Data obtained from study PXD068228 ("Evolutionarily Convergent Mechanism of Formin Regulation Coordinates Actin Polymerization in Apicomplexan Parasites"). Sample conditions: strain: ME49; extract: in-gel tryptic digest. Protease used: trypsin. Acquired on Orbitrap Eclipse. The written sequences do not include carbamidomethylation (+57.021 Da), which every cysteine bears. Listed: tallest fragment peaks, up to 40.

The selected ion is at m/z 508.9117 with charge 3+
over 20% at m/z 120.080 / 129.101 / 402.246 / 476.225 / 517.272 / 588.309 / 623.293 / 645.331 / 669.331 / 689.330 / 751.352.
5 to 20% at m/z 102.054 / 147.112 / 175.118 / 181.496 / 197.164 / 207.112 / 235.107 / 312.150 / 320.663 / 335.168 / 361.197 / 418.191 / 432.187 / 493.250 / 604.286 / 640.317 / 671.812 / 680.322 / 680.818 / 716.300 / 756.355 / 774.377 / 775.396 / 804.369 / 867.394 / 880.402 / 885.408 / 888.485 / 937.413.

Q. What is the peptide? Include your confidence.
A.
* FGRFDQEGADNLR: very high

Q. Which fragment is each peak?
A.
175.118,y1
402.246,y3
517.272,y4
588.309,y5
645.331,y6
774.377,y7
689.330,y12++
361.197,b3
623.293,b5
312.150,b5++
751.352,b6
880.402,b7
937.413,b8
885.408,y8-NH3
680.322,y12-H2O++
680.818,y12-NH3++
432.187,b7-NH3++
476.225,GRFD internal
102.054,immonium E
120.080,immonium F

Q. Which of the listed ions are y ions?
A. y1, y3, y4, y5, y6, y7 and y12.

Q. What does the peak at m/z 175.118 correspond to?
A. The signal at m/z 175.118 corresponds to y1, namely the last residue (R), charge 1+.

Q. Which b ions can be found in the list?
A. b3, b5, b6, b7 and b8.

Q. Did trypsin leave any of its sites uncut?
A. Yes: after R3 (1 in all).